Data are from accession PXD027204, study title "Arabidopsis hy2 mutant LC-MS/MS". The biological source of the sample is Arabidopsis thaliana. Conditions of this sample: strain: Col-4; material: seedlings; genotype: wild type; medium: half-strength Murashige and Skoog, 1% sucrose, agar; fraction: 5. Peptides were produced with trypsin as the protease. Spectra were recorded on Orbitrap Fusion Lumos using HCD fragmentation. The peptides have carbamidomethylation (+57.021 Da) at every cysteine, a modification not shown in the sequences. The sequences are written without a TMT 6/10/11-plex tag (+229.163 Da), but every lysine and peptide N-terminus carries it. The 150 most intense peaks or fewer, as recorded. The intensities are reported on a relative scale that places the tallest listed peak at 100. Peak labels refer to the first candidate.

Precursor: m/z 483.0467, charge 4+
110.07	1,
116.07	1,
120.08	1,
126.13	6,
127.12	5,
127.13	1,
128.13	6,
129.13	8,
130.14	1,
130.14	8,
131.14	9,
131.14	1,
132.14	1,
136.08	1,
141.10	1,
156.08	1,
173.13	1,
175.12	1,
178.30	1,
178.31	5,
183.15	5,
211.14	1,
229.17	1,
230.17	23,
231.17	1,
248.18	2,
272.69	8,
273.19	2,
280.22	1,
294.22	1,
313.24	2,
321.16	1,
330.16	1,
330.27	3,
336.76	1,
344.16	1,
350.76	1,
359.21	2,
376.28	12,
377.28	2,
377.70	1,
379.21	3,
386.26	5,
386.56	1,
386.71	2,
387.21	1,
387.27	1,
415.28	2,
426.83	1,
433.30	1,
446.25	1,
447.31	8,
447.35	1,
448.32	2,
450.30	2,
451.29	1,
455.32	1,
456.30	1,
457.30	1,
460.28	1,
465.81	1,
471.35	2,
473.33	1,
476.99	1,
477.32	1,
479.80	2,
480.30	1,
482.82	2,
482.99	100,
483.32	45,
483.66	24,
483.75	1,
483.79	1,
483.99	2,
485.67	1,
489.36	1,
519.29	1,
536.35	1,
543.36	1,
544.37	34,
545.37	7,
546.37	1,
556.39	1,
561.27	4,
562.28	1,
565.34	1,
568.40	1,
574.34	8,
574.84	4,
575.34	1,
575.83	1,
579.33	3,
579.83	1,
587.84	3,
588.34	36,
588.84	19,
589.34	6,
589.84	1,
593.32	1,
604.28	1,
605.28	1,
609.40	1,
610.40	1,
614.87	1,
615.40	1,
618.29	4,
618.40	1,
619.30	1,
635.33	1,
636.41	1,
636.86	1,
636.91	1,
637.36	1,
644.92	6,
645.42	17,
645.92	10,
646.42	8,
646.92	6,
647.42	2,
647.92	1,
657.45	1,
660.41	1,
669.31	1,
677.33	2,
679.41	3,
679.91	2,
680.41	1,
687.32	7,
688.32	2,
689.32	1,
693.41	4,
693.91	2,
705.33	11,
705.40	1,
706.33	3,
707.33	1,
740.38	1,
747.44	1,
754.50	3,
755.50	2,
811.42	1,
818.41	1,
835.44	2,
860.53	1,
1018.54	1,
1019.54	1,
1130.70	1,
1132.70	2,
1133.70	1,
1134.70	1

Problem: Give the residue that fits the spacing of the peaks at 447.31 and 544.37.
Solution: Observed 97.06, residue mass 97.05, matched to proline (P).

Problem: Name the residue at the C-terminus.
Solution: Lysine (K).

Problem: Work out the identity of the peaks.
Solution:
reporter 126.13
reporter 127.12
reporter 127.13
reporter 128.13
reporter 129.13
reporter 130.14
reporter 130.14
reporter 131.14
reporter 131.14
reporter isotope 132.14
int. PL-CO 183.15
int. PL 211.14
tag ion 230.17
tag ion isotope 231.17
y(3)²⁺ 272.69
y(3)²⁺ isotope 273.19
b(1) 359.21
y(1) 376.28
y(1) isotope 377.28
b(2) 446.25
y(2) 447.31
y(2) isotope 448.32
int. KP 455.32
int. LK 471.35
y(3) 544.37
y(3) isotope 545.37
y(3) 2nd isotope 546.37
y(6)²⁺ 556.39
b(3) 561.27
b(3) isotope 562.28
int. LKP 568.40
b(7)-H2O²⁺ 579.33
b(7)-H2O²⁺ isotope 579.83
b(7)²⁺ 588.34
b(7)²⁺ isotope 588.84
b(7)²⁺ 2nd isotope 589.34
b(7)²⁺ 3rd isotope 589.84
int. GSLK 615.40
b(4) 618.29
b(4) isotope 619.30
b(8)²⁺ 636.86
b(8)²⁺ isotope 637.36
y(4) 657.45
a(5) 677.33
b(5)-H2O 687.32
b(5)-H2O isotope 688.32
b(5)-H2O 2nd isotope 689.32
b(9)²⁺ 693.41
b(9)²⁺ isotope 693.91
b(5) 705.33
b(5) isotope 706.33
b(5) 2nd isotope 707.33
y(5) 754.50
y(5) isotope 755.50
b(6) 818.41

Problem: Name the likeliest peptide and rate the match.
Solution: ESDGSLKPLPAK, near certain, 99%

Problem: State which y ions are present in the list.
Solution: y1, y2, y3, y4, y5 and y6.

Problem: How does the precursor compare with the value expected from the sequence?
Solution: Theoretical m/z 483.0461; mass error +1.3 ppm.